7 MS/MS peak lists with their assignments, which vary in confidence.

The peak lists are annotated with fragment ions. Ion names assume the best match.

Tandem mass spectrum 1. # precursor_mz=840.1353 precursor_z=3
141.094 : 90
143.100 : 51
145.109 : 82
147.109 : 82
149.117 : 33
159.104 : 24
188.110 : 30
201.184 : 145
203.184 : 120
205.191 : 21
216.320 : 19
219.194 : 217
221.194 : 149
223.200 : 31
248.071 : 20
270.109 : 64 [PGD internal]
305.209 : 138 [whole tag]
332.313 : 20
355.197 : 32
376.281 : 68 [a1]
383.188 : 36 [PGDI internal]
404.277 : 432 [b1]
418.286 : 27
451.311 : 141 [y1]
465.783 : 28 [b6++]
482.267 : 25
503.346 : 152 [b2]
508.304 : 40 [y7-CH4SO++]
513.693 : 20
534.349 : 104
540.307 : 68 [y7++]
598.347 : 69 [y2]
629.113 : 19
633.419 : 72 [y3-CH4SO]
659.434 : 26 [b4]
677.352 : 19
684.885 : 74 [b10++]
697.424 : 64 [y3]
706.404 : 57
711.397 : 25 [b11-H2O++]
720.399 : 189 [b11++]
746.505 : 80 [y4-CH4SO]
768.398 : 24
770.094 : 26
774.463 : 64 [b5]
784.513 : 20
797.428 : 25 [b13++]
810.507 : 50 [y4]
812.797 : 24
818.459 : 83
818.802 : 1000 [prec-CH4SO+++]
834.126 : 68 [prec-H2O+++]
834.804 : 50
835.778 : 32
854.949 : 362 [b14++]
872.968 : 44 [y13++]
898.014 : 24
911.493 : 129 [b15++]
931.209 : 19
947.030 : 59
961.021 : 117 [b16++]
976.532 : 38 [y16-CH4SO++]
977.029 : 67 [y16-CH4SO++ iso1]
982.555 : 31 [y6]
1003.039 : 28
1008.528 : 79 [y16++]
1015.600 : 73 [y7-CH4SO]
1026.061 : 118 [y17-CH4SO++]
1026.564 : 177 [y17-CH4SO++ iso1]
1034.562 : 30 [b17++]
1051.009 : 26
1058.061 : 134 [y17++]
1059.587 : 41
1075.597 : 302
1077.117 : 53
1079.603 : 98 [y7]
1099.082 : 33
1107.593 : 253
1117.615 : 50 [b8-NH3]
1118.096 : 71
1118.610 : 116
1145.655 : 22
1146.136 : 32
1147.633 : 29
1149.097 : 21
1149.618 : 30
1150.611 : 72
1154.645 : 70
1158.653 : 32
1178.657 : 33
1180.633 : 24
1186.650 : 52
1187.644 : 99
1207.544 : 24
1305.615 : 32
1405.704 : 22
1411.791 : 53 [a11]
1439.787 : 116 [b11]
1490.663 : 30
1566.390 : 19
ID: [iTRAQ8plex]-VVGVDRFGFSAPGDIVM[Oxidation]K[iTRAQ8plex]
Estimated confidence: 0.99
Modifications: an iTRAQ 8-plex tag on the N-terminus, oxidation on M17 and an iTRAQ 8-plex tag on K18

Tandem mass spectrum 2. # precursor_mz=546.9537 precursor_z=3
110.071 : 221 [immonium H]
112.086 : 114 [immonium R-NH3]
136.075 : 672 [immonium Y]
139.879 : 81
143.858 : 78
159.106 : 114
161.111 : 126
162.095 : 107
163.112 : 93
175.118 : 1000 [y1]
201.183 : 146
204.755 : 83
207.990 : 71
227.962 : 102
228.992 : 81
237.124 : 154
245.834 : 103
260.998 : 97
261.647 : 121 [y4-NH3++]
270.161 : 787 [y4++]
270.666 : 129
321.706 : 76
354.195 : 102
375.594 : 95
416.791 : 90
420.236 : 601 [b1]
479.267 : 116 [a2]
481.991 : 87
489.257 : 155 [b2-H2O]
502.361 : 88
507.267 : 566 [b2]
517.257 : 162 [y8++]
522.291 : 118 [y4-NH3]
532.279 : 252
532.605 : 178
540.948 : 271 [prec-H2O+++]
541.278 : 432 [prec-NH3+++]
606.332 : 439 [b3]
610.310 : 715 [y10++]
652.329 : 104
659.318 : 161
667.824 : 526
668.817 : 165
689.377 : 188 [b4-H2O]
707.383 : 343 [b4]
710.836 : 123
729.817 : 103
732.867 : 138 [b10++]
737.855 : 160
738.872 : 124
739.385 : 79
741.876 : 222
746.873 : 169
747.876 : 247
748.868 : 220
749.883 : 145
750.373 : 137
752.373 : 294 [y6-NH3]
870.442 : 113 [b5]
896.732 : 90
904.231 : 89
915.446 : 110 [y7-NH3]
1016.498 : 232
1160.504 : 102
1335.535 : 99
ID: [iTRAQ8plex]-DSVTYTEHARR
Estimated confidence: 0.99
Modifications: an iTRAQ 8-plex tag on the N-terminus

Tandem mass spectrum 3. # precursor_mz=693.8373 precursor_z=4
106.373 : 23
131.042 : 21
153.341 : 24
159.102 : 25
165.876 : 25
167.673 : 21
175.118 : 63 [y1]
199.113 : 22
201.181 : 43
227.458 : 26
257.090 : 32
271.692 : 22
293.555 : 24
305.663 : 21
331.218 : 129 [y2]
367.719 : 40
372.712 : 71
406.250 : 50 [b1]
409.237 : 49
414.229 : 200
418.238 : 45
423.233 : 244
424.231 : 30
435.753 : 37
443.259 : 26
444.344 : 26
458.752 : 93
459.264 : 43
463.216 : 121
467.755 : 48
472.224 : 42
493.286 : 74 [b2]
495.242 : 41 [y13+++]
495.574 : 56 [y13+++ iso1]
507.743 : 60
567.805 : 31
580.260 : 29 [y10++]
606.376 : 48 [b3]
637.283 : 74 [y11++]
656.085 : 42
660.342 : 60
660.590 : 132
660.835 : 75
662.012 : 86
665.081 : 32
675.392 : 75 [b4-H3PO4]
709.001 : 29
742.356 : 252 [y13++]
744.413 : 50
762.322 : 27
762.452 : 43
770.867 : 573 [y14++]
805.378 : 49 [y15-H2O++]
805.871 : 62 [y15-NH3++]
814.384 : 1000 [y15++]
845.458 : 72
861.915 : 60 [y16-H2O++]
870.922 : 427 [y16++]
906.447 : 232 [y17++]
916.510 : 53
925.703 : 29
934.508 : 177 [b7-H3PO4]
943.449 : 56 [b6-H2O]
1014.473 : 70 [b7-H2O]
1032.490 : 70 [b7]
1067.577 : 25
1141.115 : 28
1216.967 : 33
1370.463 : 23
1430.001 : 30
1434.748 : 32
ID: [iTRAQ8plex]-TSLS[Phospho]STALSGPLNTEEGAPEDRR
Estimated confidence: 0.80
Other candidates: [iTRAQ8plex]-TSLSS[Phospho]TALSGPLNTEEGAPEDRR [0.15]
The peaks do not settle the modification site.

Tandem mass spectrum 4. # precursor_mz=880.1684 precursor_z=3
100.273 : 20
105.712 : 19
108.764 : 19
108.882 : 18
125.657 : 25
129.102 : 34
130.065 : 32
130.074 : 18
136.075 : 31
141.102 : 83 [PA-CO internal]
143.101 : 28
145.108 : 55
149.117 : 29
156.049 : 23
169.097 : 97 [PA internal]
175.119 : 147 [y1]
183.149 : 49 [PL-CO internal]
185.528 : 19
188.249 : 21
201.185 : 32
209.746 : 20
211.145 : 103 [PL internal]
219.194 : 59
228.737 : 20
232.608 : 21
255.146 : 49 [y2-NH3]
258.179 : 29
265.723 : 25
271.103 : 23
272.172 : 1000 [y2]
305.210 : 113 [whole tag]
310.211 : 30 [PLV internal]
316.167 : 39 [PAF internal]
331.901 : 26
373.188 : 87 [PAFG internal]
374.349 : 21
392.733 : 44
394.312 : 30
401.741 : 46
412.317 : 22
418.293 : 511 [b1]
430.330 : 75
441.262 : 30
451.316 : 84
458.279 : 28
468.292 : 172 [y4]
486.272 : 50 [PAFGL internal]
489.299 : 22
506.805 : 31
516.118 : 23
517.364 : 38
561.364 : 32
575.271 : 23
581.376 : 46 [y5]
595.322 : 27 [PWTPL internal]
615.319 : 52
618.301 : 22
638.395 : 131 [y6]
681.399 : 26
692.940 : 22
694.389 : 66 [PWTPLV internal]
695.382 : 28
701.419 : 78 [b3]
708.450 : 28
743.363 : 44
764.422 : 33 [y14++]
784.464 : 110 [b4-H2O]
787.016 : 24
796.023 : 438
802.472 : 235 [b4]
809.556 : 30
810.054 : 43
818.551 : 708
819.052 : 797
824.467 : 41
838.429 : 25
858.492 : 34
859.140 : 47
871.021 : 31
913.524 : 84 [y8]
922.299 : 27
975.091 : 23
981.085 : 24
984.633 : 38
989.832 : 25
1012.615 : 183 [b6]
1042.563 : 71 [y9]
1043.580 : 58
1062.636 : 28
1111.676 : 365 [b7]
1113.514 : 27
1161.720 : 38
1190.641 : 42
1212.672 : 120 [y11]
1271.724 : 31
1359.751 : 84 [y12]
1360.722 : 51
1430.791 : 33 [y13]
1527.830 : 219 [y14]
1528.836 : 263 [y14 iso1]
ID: [iTRAQ8plex]-LPWTPLVPAFGLEQFGLPVPR
Estimated confidence: 0.99
Modifications: an iTRAQ 8-plex tag on the N-terminus

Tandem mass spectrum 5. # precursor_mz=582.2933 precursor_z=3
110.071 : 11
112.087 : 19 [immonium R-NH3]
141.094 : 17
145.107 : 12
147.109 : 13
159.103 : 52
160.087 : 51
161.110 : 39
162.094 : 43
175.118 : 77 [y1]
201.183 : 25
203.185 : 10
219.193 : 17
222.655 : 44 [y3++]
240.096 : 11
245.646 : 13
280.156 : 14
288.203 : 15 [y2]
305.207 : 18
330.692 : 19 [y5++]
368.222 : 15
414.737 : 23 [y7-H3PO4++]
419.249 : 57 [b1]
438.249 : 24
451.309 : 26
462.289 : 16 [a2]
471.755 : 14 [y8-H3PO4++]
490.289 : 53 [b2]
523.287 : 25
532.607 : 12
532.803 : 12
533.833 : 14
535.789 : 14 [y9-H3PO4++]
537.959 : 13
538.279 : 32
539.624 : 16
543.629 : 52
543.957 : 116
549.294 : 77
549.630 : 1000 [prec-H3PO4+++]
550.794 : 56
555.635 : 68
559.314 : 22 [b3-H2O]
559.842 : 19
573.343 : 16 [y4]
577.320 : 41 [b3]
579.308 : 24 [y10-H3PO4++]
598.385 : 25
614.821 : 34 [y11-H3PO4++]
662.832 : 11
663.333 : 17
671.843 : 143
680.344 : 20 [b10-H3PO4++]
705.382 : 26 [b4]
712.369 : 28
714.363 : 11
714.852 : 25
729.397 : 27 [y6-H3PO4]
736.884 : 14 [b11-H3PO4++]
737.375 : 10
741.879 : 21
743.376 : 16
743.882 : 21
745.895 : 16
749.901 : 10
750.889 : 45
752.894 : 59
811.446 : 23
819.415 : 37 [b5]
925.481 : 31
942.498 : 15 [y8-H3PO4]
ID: [iTRAQ8plex]-NASQNVS[Phospho]SERLR
Estimated confidence: 0.80
Other candidates: [iTRAQ8plex]-NASQNVSS[Phospho]ERLR [0.15]
The peaks do not settle the modification site.

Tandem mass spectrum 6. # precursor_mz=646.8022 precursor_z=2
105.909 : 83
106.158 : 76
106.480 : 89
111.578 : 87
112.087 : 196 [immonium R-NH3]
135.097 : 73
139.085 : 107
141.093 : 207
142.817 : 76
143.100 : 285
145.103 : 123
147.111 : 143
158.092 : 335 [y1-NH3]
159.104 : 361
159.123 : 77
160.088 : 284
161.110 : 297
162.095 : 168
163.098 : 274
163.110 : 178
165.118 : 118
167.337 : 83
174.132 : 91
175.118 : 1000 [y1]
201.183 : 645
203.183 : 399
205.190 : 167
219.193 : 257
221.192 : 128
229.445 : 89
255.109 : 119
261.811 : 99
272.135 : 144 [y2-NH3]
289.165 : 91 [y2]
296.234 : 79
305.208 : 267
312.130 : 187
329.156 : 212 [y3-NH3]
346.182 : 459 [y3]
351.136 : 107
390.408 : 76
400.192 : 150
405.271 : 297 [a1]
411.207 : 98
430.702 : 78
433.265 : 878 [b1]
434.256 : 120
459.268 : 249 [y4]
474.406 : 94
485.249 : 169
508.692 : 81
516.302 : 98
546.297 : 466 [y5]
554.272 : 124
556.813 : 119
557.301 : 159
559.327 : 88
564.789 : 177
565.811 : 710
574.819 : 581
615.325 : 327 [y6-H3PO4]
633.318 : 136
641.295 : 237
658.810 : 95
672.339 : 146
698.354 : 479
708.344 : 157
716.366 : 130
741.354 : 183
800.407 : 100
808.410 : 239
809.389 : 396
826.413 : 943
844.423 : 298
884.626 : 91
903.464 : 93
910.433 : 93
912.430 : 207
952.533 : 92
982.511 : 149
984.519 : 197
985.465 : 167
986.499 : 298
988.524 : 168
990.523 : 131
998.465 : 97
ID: [iTRAQ8plex]-QM[Oxidation]S[Phospho]SLGNR
Estimated confidence: 0.90
Other candidates: [iTRAQ8plex]-QM[Oxidation]SS[Phospho]LGNR [0.05]
The peaks do not settle the modification site.
Modifications: an iTRAQ 8-plex tag on the N-terminus, oxidation on M2 and phosphorylation on S3

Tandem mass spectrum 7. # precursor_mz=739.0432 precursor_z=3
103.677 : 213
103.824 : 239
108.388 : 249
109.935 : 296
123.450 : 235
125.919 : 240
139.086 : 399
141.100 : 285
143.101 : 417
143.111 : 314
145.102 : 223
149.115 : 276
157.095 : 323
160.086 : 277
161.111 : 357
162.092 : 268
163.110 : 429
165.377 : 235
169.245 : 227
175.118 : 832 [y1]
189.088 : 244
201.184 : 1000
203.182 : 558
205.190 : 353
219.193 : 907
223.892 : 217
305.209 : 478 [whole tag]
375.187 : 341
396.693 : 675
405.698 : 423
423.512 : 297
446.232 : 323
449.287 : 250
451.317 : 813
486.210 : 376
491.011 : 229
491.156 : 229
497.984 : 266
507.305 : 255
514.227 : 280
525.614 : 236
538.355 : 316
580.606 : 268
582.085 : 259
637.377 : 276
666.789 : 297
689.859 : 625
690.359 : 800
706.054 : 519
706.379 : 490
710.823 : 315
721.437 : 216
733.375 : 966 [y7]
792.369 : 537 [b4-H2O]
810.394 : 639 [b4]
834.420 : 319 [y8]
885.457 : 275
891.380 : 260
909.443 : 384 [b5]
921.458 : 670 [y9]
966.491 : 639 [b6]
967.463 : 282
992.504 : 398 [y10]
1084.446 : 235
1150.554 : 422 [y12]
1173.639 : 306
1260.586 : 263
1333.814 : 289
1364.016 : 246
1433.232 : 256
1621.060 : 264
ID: [iTRAQ8plex]-M[Oxidation]EQTVGVSAASTGASLTER
Estimated confidence: 0.90
Modifications: an iTRAQ 8-plex tag on the N-terminus and oxidation on M1

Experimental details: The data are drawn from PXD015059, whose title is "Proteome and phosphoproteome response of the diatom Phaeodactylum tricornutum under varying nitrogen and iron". This one is from Phaeodactylum tricornutum. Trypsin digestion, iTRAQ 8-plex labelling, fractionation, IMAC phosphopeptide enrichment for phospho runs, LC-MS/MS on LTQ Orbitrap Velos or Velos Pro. The enzyme used for digestion was trypsin. Instrument: LTQ Orbitrap Velos.